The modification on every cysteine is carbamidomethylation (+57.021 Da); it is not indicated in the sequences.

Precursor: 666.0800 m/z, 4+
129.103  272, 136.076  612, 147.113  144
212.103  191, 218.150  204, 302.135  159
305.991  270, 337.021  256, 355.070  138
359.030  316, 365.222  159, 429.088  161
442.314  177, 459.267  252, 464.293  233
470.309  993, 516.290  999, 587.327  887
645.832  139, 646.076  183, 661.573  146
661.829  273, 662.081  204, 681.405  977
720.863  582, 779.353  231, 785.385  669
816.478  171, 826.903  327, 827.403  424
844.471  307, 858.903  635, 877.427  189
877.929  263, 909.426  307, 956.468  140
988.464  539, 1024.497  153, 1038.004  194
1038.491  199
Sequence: RSLLPNYTM[Oxidation]EGERPEEGVAGGLNR (0.90)
Modifications: oxidation on M9 | Molecular formula: C111H181N35O39S | Calculated monoisotopic mass: 2660.2977 Da | Precursor error: -2.5 ppm | Matched intensity: 75% | Neutral mass: 2660.291 Da
Marked peaks:
129.103  272 n/a, 136.076  612 Imm-Y, 147.113  144 n/a
212.103  191 int(PN), 218.150  204 n/a, 302.135  159 n/a
305.991  270 n/a, 337.021  256 n/a, 355.070  138 n/a
359.030  316 n/a, 365.222  159 n/a, 429.088  161 n/a
442.314  177 a4, 459.267  252 y4, 464.293  233 n/a
470.309  993 b4, 516.290  999 y5, 587.327  887 y6
645.832  139 n/a, 646.076  183 n/a, 661.573  146 precursor-H2O^4
661.829  273 precursor-NH3^4, 662.081  204 precursor-NH3^4 isotope, 681.405  977 b6
720.863  582 y14^2, 779.353  231 n/a, 785.385  669 y15^2
816.478  171 a7, 826.903  327 y16-CH4SO^2, 827.403  424 y16-CH4SO^2 isotope
844.471  307 b7, 858.903  635 y16^2, 877.427  189 y17-CH4SO^2
877.929  263 y17-CH4SO^2 isotope, 909.426  307 y17^2, 956.468  140 n/a
988.464  539 b17^2, 1024.497  153 n/a, 1038.004  194 b18^2
1038.491  199 n/a

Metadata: The sample originates from Homo sapiens. Frag. method: HCD.